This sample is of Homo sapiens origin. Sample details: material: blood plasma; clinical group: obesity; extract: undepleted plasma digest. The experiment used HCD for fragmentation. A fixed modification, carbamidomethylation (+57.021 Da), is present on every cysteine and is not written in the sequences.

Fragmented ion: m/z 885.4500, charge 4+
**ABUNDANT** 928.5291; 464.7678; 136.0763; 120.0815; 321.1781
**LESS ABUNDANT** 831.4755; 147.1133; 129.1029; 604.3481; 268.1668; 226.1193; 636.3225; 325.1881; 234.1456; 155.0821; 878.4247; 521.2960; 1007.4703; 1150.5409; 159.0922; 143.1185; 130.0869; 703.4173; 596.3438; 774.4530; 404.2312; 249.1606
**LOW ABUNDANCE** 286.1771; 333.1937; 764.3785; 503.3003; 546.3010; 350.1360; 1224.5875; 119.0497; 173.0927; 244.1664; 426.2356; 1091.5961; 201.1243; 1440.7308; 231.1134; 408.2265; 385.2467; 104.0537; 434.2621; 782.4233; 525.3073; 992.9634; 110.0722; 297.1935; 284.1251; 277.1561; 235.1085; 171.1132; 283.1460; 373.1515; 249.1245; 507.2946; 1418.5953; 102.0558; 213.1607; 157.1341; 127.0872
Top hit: FPPSSEELQANKATLVCLISDFYPGAVTVAWK
Match probability: 90%
Next best: n/a
Calculated mass: 3537.7854 Da
Error: -4.1 ppm
Bonds covered: 11 of 31
Precursor neutral mass: 3537.771 Da
Residues the ladder does not order: F1-I19, S20-F22
Ions assigned:
y9 928.5291
y9²⁺ 464.7678
imm Y 136.0763
imm F 120.0815
y8 831.4755
y1 147.1133
y1-H2O 129.1029
y5 604.3481
internal ATL-H2O 268.1668
internal PGA 226.1193
internal PGAV 325.1881
internal PG 155.0821
imm W 159.0922
internal AV-CO 143.1185
y1-NH3 130.0869
y6 703.4173
y7 774.4530
y3 404.2312
internal ATL 286.1771
y2 333.1937
y4 503.3003
y10²⁺ 546.3010
internal SDF 350.1360
internal AT 173.0927
internal PGAVT 426.2356
y10 1091.5961
internal IS 201.1243
y13 1440.7308
internal ATLV 385.2467
internal PGAVTV 525.3073
internal AV 171.1132
imm E 102.0558
internal LV 213.1607
internal PG-CO 127.0872